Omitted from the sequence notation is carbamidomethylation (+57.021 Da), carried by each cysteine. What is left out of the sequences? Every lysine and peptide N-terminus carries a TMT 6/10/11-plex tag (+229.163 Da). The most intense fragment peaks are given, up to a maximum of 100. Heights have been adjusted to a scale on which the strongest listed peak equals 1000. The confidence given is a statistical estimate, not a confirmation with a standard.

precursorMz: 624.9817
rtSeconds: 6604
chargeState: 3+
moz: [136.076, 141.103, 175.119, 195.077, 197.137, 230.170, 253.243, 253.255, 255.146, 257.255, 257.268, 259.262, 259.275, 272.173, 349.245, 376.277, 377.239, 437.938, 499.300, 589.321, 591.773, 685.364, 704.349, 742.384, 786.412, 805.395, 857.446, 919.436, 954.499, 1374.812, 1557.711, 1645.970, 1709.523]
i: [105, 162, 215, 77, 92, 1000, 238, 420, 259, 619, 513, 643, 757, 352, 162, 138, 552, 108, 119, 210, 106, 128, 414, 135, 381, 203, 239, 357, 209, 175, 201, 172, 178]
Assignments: 175.119 (y1), 272.173 (y2), 499.300 (y5), 685.364 (y7), 786.412 (y8), 857.446 (y9), 954.499 (y10), 377.239 (b1), 589.321 (b3), 704.349 (b4), 805.395 (b5), 919.436 (b6), 255.146 (y2-NH3), 349.245 (a1), 230.170 (tag ion)
Peptide: FPDDTNPATGEIGGPR [very strong, 99%]
Modifications: only the fixed ones
Molecular formula: C78[13C]4H126N21[15N]O28
Monoisotopic mass: 1871.9216 Da
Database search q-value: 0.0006
Taxon: Mytilus galloprovincialis
Measured neutral mass: 1871.923 Da
Order not shown by the fragments: P2-D3, G10-E11, I12-G14

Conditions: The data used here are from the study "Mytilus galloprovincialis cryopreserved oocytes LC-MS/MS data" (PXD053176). Origin (species): Mytilus galloprovincialis. Conditions of this sample: material: oocytes; multiplexed conditions: seawater control, DMSO 1.5 M, ethylene glycol 1.5 M, each cryoprotectant with flash freezing or monitored slow freezing; fraction: 2. The digest was prepared with trypsin. MS instrument: LTQ Orbitrap Elite.